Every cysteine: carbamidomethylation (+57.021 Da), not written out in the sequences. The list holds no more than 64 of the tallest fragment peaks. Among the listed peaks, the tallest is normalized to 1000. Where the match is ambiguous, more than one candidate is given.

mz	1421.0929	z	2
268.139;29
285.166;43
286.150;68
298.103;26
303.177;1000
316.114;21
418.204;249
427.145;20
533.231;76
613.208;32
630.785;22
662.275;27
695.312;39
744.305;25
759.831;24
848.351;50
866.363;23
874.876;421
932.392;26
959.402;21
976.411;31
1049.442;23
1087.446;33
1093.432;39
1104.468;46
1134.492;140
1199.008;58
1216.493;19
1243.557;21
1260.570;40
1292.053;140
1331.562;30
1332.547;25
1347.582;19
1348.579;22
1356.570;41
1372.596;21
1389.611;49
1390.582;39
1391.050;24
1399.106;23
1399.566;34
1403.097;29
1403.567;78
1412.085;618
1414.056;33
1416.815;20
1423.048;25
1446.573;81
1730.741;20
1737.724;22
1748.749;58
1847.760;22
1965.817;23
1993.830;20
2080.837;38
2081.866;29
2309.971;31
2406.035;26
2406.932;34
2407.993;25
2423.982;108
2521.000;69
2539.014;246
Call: EEGEEGISFDTEEERQQWEDDQR, almost certain, 99%
Modifications: none
Explained intensity: 84%
Backbone bonds with an ion: 18 of 22
Labelled peaks: 303.18 y2 +QR; 418.20 y3 +D; 533.23 y4 +D; 662.28 y5 +E; 848.35 y6 +W; 976.41 y7 +Q; 1104.47 y8 +Q; 1260.57 y9 +R; 1389.61 y10 +E; 759.83 y11^2 +E; 1748.75 y13 +TE; 874.88 y13^2; 932.39 y14^2 +D; 1049.44 y16^2 +SF; 1134.49 y18^2 +GI; 1199.01 y19^2 +E; 1292.05 y21^2 +GE; 1356.57 y22^2 +E; 316.11 b3 +EEG; 744.31 b7; 1093.43 b10 +SFD; 1737.72 b15; 1993.83 b17 +QQ; 2423.98 b20 +WED; 2539.01 b21 +D; 285.17 y2-H2O; 286.15 y2-NH3; 1087.45 y8-NH3; 1243.56 y9-NH3; 1372.60 y10-NH3; 1730.74 y13-H2O; 866.36 y13-NH3^2; 2080.84 y16-NH3; 298.10 b3-H2O; 427.15 b4-H2O; 613.21 b6-H2O; 1847.76 b16-H2O; 2406.93 b20-NH3; 2521.00 b21-H2O; 1412.09 precursor-H2O^2

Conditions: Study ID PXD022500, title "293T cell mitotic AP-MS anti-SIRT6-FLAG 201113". The sample comes from Homo sapiens. Recorded for this sample: strain: HEK293T; material: cells; treatment: paclitaxel (mitotic arrest); time: mitosis; medium: DMEM with 10% fetal bovine serum; extract: anti-FLAG immunoprecipitation, in-gel digest. Protein cleavage by trypsin. MS2 spectra: HCD, acquired on Q Exactive HF.